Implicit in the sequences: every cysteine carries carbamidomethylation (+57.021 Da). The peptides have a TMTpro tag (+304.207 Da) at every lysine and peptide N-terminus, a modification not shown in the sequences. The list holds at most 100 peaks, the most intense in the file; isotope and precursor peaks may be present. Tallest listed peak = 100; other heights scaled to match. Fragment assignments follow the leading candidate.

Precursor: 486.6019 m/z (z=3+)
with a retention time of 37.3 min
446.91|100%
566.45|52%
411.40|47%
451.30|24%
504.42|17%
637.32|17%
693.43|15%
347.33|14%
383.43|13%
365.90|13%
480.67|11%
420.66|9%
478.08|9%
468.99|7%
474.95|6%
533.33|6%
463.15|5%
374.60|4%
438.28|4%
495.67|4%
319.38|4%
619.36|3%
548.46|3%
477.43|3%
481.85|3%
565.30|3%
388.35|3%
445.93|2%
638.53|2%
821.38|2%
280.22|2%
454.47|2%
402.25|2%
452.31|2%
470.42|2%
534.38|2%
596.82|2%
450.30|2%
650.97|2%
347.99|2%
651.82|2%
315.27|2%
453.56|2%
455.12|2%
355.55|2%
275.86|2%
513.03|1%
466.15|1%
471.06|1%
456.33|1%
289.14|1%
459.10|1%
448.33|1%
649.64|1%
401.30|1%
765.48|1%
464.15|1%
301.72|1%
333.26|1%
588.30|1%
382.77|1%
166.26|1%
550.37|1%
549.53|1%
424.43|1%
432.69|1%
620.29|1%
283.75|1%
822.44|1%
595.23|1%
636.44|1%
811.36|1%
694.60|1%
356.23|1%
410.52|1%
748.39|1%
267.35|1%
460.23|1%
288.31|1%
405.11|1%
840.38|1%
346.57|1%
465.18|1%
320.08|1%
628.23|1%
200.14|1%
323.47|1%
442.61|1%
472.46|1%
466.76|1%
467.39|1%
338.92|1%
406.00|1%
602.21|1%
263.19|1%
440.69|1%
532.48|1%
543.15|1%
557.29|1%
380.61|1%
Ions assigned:
- 451.30: y1
- 566.45: y2
- 637.32: y3
- 319.38: y3++
- 383.43: y4++
- 463.15: y5++
- 533.33: b2
- 693.43: b3
- 347.33: b3++
- 821.38: b4
- 411.40: b4++
- 446.91: b5++
- 504.42: b6++
- 548.46: y2-H2O
- 619.36: y3-H2O
- 402.25: b4-H2O++
- 480.67: parent-H2O+++
- 452.31: y1 isotope
- 534.38: b2 isotope
- 549.53: y2-H2O isotope
- 620.29: y3-H2O isotope
- 694.60: b3 isotope
- 822.44: b4 isotope
Peptide call: DLCQADK, 0.99
Modifications: only the fixed ones
Calculated mass: 1456.7841 Da
Intensity explained: 72%
Order not fixed by the main ion series: D1-L2

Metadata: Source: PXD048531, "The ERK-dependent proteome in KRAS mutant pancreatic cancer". organism=Homo sapiens. The study maps ERK-dependent protein and phosphosite changes in KRAS mutant pancreatic cancer cell lines treated with the selective ERK1/2 inhibitor SCH772984 or DMSO for 1 and 24 h. Each cell line forms one TMTpro 16-plex set (quadruplicates per condition and time), fractionated by high-pH reversed phase and analysed for global proteome and Fe-NTA/TiO2-enriched phosphoproteome. Sample conditions: material: cultured cells; health: pancreatic ductal adenocarcinoma (KRAS mutant); extract: total peptides (global proteome); multiplexed conditions: SCH772984 1 uM vs vehicle (DMSO), 1 h and 24 h; fraction: 16. The protease used was trypsin. Spectra from Orbitrap Fusion Lumos, fragmentation method CID. Fragment tolerance: 0.5 m/z.